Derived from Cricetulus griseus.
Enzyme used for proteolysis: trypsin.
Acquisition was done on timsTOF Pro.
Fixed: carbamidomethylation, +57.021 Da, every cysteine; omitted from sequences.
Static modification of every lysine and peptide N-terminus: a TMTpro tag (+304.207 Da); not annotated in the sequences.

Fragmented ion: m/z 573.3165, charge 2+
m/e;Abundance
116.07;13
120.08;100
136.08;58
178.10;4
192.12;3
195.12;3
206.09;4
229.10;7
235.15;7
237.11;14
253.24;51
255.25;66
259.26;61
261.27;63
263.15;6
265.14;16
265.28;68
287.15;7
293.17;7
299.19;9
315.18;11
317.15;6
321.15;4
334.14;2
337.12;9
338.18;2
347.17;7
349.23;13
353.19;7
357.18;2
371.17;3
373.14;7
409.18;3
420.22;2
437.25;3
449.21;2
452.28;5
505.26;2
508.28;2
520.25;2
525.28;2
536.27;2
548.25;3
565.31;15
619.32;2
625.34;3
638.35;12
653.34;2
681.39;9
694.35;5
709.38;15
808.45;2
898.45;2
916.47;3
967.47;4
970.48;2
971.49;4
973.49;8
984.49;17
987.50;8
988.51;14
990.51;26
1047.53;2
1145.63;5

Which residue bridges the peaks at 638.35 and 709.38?
A difference of 71.03 is observed; it matches alanine (A), residue mass 71.04.

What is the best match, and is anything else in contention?
FEGAVYR (0.99)

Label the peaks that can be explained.
m/z 120.08: imm F
m/z 136.08: imm Y
m/z 321.15: y2-17
m/z 338.18: y2
m/z 357.18: int(EGAV)
m/z 420.22: y3-17
m/z 437.25: y3
m/z 452.28: b1
m/z 508.28: y4
m/z 565.31: y5
m/z 638.35: b3
m/z 681.39: a4
m/z 694.35: y6
m/z 709.38: b4
m/z 808.45: b5
m/z 1145.63: prec

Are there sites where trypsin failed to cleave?
It has none.

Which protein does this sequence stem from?
Trifunctional purine biosynthetic protein adenosine-3 (Gart, G3GT56), residues 412 to 418 (shared; other genes: 1).

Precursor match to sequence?
The computed m/z is 573.3174; the error is therefore -1.5 ppm.